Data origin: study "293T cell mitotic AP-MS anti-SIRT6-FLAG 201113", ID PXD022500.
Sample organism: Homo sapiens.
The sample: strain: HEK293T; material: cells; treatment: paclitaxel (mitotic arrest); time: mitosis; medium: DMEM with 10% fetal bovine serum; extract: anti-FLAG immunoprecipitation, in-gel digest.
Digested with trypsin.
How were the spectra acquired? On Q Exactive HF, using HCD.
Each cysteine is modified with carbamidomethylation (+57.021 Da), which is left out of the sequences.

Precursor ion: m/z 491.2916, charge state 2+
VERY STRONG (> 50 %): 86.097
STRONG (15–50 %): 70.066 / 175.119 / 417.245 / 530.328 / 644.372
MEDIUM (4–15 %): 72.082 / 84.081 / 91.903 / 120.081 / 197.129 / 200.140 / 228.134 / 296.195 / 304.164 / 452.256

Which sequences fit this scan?
1) (pyro)-QILNIIER - 99%

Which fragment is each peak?
y_1 = 175.119 | y_2 = 304.164 | y_3 = 417.245 | y_4 = 530.328 | y_5 = 644.372 | b_4 = 452.256 | a_2 = 197.129 | int. LN-CO = 200.140 | int. LN = 228.134 | imm L/I = 86.097

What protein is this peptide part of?
DNA excision repair protein ERCC-6-like (ERCC6L, Q2NKX8), residues 487 to 494.

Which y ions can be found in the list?
y1, y2, y3, y4 and y5.

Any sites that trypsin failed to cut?
It has none.